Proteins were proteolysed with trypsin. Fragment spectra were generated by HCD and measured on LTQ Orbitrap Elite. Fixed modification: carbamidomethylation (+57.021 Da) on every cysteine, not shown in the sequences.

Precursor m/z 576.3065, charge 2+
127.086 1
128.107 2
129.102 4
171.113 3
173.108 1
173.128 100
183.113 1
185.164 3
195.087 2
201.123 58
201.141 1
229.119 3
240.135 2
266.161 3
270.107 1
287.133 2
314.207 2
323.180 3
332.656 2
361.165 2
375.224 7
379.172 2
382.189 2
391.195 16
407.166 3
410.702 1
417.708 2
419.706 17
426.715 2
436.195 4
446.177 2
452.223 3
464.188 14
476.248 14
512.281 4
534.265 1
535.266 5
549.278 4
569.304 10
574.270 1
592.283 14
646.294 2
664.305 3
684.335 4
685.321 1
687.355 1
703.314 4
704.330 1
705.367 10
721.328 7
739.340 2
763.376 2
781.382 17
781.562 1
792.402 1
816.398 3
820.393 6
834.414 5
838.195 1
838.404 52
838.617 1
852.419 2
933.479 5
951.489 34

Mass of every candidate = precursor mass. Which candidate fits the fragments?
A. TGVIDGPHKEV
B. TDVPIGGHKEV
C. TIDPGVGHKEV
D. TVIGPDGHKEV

D, TVIGPDGHKEV.

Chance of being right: 0.99
Ion assignments:
171.11 → int IG
173.13 → a2
183.11 → b2-H2O
195.09 → int GH
201.12 → b2
229.12 → y2-H2O
266.16 → int HK
270.11 → int GPD
314.21 → b3
323.18 → int GHK
375.22 → y3
382.19 → y7-H2O^2
391.20 → y7^2
407.17 → int PDGH
410.70 → y8-H2O^2
419.71 → y8^2
452.22 → int GHKE
476.25 → y9^2
512.28 → y4
535.27 → int PDGHK
569.30 → y5
664.31 → int PDGHKE
684.34 → y6
763.38 → y7-H2O
781.38 → y7
820.39 → y8-H2O
838.40 → y8
933.48 → y9-H2O
951.49 → y9